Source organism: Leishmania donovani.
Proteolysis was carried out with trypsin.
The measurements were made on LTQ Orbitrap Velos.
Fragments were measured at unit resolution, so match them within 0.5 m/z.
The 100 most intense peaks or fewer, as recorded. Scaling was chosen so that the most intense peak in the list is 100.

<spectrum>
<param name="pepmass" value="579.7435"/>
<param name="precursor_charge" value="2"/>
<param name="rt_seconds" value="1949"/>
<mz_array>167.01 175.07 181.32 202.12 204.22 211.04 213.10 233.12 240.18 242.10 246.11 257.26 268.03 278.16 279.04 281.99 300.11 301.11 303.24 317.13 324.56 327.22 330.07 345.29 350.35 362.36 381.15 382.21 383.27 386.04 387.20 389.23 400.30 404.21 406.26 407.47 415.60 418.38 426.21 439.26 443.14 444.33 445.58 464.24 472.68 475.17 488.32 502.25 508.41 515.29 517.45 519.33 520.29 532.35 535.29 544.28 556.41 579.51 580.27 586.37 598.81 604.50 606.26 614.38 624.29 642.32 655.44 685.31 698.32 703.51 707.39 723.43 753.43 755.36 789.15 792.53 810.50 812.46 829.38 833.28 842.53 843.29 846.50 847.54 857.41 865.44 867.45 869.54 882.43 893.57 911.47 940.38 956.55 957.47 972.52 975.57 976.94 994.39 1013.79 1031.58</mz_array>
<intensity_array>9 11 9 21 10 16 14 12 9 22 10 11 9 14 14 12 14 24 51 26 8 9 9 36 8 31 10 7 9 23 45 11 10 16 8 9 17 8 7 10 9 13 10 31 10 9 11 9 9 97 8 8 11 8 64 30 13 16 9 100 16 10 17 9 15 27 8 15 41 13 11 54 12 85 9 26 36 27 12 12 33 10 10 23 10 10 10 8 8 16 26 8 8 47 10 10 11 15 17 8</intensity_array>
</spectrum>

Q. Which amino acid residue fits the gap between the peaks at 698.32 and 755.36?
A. The step is 57.04; glycine (G) has residue mass 57.02 and matches it.

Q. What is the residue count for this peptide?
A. Number of residues: 10.

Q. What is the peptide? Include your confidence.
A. SNDSGYEQMK (prob. 99%)

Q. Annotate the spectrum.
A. 278.16 y2, 406.26 y3, 535.29 y4, 698.32 y5, 755.36 y6, 842.53 y7, 957.47 y8, 202.12 b2, 317.13 b3, 404.21 b4, 624.29 b6, 389.23 y3-NH3, 940.38 y8-NH3, 300.11 b3-NH3, 387.20 b4-NH3, 443.14 b5-H2O, 606.26 b6-H2O, 994.39 b9-H2O